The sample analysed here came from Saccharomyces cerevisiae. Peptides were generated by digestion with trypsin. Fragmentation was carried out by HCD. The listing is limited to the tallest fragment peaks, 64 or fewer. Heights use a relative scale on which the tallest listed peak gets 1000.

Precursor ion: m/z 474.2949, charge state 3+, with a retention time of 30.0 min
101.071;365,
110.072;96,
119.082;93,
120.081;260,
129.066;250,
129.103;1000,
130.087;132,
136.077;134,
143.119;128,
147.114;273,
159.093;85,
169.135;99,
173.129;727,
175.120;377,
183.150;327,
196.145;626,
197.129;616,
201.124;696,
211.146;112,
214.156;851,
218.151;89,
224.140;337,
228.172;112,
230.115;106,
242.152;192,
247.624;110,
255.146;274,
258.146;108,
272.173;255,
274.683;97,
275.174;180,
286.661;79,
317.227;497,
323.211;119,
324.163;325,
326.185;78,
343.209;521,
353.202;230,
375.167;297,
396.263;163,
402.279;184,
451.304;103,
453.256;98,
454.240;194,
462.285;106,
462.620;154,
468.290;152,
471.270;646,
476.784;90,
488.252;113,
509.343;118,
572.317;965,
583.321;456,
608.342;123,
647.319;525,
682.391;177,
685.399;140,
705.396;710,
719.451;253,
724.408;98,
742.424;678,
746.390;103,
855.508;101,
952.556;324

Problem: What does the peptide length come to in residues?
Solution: 13 residues.

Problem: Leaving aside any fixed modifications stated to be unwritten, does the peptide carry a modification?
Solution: No.

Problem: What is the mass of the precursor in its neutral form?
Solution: 1419.863 Da, which is the difference m/z − 1.00728 multiplied by 3.

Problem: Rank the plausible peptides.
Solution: QLVKPIGLTQAPR (0.99)

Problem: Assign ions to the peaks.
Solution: 101.071 a1, 175.120 y1, 183.150 int. PI-28, 211.146 int. PI, 214.156 a2, 224.140 b2-18, 228.172 int. VK, 230.115 int. TQ, 242.152 b2, 255.146 y2-17, 272.173 y2, 274.683 b5-18^2+, 275.174 b5-17^2+, 286.661 y5^2+, 323.211 b3-18, 326.185 y3-17, 343.209 y3, 396.263 int. KPIG, 451.304 b4-18, 453.256 y4-18, 454.240 y4-17, 468.290 p-18^3+, 471.270 y4, 476.784 y9^2+, 572.317 y5, 685.399 y6, 719.451 b7-17, 724.408 y7-18, 742.424 y7, 855.508 y8, 952.556 y9